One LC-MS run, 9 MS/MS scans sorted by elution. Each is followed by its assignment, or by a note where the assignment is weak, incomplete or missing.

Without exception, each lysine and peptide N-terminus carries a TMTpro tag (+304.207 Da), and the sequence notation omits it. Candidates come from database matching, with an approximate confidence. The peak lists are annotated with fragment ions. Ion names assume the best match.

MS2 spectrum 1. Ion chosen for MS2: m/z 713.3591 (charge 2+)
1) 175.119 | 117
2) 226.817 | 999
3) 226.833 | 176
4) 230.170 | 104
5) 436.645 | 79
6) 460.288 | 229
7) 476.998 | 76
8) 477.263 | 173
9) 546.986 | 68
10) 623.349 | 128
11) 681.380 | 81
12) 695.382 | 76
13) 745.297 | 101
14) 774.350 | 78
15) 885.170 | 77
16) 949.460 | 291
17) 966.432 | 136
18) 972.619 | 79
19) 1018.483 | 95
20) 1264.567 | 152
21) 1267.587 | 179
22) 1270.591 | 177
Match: not identified

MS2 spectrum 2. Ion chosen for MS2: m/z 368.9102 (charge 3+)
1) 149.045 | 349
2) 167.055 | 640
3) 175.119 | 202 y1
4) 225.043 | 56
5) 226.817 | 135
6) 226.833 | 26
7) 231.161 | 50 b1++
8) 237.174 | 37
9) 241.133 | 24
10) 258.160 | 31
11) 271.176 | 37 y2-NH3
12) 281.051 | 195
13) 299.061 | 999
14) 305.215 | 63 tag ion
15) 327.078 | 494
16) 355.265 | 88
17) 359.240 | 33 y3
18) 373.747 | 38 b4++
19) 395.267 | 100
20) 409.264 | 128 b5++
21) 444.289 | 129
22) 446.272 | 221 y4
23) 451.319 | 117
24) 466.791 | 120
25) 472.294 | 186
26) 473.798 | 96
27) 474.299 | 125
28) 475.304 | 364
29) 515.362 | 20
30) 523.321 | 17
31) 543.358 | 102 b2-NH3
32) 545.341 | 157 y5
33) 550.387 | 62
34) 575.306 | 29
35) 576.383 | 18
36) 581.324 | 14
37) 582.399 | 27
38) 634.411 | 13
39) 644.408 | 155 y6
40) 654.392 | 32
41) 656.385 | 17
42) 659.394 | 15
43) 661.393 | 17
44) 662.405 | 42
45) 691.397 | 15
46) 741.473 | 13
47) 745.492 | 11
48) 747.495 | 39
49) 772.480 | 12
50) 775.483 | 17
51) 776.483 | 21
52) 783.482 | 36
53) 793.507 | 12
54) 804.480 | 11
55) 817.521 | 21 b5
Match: RVVSALR (prob. 0.95)

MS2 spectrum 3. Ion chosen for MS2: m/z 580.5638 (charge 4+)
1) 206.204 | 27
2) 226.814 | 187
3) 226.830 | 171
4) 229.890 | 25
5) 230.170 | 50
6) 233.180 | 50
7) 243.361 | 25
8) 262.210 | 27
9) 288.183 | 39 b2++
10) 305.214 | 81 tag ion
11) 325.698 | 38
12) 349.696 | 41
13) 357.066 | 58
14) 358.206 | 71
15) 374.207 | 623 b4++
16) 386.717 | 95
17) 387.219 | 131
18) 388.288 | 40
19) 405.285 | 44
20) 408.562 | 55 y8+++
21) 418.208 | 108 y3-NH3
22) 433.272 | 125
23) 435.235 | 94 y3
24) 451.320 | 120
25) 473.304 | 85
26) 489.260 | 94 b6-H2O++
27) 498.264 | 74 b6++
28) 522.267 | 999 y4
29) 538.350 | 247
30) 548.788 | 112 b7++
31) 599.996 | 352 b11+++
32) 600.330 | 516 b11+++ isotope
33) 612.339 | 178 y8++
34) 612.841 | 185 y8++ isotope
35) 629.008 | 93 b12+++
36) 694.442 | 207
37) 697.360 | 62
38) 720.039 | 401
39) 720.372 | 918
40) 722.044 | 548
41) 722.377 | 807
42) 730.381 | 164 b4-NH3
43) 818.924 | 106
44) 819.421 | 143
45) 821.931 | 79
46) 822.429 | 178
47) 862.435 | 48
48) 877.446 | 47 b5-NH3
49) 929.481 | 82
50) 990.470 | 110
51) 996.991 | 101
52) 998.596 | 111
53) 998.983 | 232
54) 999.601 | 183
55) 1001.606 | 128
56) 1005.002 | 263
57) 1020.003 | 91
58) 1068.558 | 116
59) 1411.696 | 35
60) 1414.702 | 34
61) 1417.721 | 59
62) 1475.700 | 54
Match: NRGDFTTPGKDSPYR (prob. 0.80)

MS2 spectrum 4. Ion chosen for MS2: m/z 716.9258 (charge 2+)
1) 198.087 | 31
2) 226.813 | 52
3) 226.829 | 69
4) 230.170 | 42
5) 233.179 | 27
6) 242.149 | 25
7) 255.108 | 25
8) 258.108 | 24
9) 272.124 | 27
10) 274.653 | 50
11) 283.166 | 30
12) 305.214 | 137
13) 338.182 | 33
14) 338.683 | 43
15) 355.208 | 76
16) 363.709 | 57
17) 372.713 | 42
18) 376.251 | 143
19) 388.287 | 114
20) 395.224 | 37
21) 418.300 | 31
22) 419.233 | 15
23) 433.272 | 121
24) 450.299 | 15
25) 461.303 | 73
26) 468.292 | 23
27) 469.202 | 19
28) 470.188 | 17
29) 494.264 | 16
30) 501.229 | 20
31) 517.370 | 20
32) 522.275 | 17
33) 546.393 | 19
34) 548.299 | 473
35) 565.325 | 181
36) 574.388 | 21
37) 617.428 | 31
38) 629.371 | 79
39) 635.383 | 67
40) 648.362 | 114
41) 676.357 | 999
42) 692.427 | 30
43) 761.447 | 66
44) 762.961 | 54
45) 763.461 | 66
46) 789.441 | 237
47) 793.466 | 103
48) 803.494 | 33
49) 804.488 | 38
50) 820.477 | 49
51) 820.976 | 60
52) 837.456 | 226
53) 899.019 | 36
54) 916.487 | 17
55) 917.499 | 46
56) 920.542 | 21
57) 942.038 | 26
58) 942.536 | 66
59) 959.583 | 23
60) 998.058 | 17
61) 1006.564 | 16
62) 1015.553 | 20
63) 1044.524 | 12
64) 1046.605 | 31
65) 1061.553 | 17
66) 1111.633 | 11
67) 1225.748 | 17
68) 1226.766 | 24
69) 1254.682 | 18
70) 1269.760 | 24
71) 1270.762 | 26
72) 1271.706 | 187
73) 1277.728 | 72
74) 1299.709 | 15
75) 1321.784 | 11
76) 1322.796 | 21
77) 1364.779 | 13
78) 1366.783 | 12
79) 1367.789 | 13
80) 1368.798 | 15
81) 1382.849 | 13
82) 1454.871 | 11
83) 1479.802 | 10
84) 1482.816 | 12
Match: unknown

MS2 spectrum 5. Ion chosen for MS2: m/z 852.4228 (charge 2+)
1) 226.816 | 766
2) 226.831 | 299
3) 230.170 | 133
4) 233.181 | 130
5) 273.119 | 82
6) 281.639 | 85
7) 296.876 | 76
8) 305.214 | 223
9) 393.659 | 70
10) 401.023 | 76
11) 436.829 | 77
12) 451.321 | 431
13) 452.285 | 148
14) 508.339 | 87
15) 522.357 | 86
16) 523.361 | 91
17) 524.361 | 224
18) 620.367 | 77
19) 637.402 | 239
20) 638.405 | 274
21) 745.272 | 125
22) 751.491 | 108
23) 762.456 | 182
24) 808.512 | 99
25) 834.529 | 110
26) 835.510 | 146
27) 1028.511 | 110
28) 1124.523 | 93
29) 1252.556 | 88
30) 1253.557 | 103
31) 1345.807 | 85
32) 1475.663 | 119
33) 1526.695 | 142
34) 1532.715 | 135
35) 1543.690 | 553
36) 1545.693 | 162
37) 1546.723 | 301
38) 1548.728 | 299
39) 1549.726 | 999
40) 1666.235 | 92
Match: not identified

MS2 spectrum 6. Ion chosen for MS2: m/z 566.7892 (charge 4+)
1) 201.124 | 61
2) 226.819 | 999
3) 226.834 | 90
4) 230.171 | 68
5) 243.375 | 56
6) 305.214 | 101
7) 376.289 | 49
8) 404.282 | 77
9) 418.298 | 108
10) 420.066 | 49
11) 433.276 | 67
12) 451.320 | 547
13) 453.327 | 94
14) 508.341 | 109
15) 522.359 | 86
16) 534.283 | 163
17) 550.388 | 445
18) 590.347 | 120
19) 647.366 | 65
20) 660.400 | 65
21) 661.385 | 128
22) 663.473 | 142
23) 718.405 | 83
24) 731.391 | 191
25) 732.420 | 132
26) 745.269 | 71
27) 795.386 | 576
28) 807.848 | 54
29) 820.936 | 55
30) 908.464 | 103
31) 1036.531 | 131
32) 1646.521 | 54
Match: unassigned

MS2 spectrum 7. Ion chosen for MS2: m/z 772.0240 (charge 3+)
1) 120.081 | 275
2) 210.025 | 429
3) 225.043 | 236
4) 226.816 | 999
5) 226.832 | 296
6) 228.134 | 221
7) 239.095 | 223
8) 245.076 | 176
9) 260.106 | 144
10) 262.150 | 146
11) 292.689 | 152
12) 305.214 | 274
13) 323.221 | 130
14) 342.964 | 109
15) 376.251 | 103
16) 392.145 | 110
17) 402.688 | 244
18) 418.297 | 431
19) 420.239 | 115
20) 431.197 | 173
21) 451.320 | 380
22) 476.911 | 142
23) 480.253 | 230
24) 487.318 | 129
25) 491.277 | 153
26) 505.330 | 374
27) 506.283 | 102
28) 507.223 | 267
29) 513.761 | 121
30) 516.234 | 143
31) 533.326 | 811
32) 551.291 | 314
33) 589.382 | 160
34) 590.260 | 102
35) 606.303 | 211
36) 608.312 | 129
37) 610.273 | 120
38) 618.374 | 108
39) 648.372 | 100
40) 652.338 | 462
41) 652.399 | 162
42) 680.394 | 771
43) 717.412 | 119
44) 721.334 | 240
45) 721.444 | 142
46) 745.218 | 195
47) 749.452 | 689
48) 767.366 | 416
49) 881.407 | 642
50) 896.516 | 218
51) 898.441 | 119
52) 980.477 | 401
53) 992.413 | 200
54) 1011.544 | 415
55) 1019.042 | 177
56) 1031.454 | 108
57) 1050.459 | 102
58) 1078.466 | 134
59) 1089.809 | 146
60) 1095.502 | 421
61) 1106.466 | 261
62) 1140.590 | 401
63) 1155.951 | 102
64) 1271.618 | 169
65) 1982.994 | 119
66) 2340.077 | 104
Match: no peptide assigned

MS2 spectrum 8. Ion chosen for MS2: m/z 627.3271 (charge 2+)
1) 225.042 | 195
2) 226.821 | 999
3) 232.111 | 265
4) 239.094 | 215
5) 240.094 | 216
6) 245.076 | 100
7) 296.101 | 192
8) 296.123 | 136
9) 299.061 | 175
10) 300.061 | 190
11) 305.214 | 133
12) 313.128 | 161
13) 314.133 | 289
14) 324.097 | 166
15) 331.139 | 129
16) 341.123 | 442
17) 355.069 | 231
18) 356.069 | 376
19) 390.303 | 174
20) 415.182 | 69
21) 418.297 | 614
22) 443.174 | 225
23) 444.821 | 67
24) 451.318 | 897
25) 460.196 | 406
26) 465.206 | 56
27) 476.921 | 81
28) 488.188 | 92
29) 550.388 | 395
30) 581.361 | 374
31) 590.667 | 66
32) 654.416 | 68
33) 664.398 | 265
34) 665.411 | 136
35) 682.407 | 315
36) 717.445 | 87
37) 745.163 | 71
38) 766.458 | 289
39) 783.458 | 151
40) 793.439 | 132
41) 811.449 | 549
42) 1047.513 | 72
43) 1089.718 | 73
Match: not identified

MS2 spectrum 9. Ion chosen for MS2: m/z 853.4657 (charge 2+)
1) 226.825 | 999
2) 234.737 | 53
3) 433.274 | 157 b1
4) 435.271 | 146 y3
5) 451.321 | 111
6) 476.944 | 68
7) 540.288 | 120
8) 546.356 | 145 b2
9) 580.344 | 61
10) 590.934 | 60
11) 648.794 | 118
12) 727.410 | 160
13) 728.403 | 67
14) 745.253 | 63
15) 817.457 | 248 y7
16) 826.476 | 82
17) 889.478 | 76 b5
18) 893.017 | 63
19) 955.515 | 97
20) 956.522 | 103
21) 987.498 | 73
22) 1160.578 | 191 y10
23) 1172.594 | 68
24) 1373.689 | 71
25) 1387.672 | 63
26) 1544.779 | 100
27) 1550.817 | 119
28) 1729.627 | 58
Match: QIPMDVPADFLR (prob. 0.80)

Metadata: Material from Bdellovibrio bacteriovorus HD100 was analysed. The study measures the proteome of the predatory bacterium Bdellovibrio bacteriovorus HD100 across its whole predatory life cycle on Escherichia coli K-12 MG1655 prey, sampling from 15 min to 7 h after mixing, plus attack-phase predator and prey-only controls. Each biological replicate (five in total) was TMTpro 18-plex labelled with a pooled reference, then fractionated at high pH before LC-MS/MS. Experimental condition: strain: HD100 and K-12 MG1655; material: cell pellet; genotype: wild type; medium: Ca/HEPES buffer. Proteins were digested with trypsin. The mass spectrometer used for acquisition was Orbitrap Fusion Lumos.